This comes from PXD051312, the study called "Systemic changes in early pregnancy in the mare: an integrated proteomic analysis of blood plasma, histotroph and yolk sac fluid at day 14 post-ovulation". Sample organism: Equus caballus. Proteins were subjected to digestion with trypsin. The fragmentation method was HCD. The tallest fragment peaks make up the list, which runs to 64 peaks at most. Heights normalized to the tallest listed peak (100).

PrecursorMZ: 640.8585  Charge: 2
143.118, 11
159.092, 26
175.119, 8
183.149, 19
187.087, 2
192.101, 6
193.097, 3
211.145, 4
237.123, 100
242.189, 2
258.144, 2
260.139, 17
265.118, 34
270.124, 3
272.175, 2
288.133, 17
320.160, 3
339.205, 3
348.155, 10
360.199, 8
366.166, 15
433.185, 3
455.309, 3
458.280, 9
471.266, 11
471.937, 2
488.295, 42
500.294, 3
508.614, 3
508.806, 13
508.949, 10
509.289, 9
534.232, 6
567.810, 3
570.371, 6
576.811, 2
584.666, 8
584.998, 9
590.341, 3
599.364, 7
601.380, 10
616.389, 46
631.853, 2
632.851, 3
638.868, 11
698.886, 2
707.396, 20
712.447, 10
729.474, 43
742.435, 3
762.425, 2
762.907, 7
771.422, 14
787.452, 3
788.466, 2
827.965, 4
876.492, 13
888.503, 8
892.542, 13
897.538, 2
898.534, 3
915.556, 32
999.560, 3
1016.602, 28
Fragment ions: 159.092 [imm W], 237.123 [a2], 242.189 [internal-LK], 258.144 [y2-NH3], 260.139 [internal-TW-CO], 265.118 [b2], 270.124 [internal-TW-H2O], 288.133 [internal-TW], 348.155 [b3-H2O], 366.166 [b3], 455.309 [internal-LKGR], 458.280 [y7++], 471.266 [y4-NH3], 488.295 [y4], 500.294 [y8-NH3++], 508.806 [y8++], 534.232 [b4-H2O], 567.810 [b9++], 590.341 [y9++], 599.364 [y5-NH3], 616.389 [y5], 631.853 [p-H2O++], 712.447 [y6-NH3], 729.474 [y6], 898.534 [y7-NH3], 915.556 [y7], 1016.602 [y8]
What it could be:
1. TYTWLKGRQK: 99%
Modified residues: none
Matched intensity: 67%
Bonds covered: 7 of 9
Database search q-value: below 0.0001
Protein: CD109 antigen (CD109, A0A3Q2H3X2)
Protein positions: 1088-1097
Organism: Equus caballus